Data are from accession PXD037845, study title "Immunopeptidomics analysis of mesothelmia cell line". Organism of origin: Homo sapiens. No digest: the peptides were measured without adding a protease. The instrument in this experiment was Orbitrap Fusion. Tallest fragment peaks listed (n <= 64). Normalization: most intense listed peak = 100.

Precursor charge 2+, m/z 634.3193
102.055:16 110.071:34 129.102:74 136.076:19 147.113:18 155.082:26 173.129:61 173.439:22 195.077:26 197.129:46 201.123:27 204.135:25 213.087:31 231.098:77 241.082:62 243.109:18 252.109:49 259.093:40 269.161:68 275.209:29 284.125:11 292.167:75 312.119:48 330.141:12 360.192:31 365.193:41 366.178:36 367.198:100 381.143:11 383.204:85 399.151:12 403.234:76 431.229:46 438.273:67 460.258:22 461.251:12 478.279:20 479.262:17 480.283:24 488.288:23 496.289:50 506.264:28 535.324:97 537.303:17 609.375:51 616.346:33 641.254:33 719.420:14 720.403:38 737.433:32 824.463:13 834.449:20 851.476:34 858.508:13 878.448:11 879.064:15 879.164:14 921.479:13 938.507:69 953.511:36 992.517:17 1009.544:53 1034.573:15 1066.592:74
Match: EEASNQLINHI
Posterior probability: 0.99
Modifications: none | Monoisotopic mass: 1266.6204 Da | Mass error: +2.9 ppm | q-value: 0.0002 | Protein match: X-ray repair cross-complementing protein 5 (XRCC5, P13010) | Protein positions: 610-620 | Organism: Homo sapiens | Measured neutral mass: 1266.624 Da | Residues the ladder does not order: H10-I11
Fragment matches: {"y3": 383.204, "a2": 231.098, "y8": 938.507, "y2": 269.161, "b2-H2O": 241.082, "y9": 1009.544, "y5": 609.375, "y4": 496.289, "b3-H2O": 312.119, "y3-H2O": 365.193, "b2": 259.093, "y6-NH3": 720.403, "y3-NH3": 366.178, "imm. H": 110.071, "y7": 851.476, "b6-H2O": 641.254, "y6": 737.433, "y7-NH3": 834.449, "y4-H2O": 478.279, "y4-NH3": 479.262, "y9-NH3": 992.517, "a1": 102.055, "y8-NH3": 921.479, "b4-H2O": 399.151, "int SNQ": 330.141}